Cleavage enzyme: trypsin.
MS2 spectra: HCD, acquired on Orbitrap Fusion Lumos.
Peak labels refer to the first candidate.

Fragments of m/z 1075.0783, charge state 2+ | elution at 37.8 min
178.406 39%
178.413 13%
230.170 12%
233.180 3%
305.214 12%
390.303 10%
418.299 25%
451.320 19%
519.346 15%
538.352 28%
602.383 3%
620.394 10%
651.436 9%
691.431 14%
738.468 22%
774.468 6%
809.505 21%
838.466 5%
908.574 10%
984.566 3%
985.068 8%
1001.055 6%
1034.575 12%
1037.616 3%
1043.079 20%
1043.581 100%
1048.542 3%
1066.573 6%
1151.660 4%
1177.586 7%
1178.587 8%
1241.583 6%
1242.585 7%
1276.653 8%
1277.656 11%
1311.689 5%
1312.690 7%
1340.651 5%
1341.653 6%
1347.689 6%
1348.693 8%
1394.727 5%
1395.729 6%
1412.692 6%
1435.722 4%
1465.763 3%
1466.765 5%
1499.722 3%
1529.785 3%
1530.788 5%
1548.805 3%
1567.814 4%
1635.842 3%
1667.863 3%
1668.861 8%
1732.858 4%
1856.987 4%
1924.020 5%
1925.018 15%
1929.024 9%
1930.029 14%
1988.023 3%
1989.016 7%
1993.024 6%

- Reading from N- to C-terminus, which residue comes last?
  It is lysine (K).

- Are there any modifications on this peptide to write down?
  Yes, a TMTpro tag on the N-terminus, oxidation on M5, carbamidomethylation on C6 and a TMTpro tag on K14.

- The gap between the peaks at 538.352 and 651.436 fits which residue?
  The match is leucine or isoleucine (L/I): gap 113.084, residue mass 113.084.

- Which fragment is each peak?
  451.320 is y1 +K[TMTpro]; 538.352 is y2 +S; 651.436 is y3 +L; 738.468 is y4 +S; 809.505 is y5 +A; 908.574 is y6 +V; 1037.616 is y7 +E; 1151.660 is y8 +N; 1311.689 is y9 +C[Carbamidomethyl]; 418.299 is b1 +[TMTpro]-L; 519.346 is b2 +T; 620.394 is b3 +T; 691.431 is b4 +A; 838.466 is b5 +M[Oxidation]; 1241.583 is b8 +C[Carbamidomethyl]NE; 1340.651 is b9 +V; 1394.727 is y10-64; 1465.763 is y11-64; 1667.863 is y13-64; 602.383 is b3-18; 774.468 is b5-64; 1048.542 is b7-64; 1177.586 is b8-64; 1276.653 is b9-64; 1347.689 is b10-64; 390.303 is a1; 1043.079 is parent-64^2; 1066.573 is parent-17^2; 305.214 is cleaved tag; 1178.587 is b8-64 iso1; 1242.585 is b8 iso1; 1277.656 is b9-64 iso1; 1312.690 is y9 iso1; 1341.653 is b9 iso1; 1348.693 is b10-64 iso1; 1395.729 is y10-64 iso1; 1466.765 is y11-64 iso1

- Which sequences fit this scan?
  [TMTpro]-LTTAM[Oxidation]C[Carbamidomethyl]NEVASLSK[TMTpro]
Conf.: very strong, 99%

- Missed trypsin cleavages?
  Missed cleavages: none.

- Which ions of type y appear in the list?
  y1, y2, y3, y4, y5, y6, y7, y8 and y9.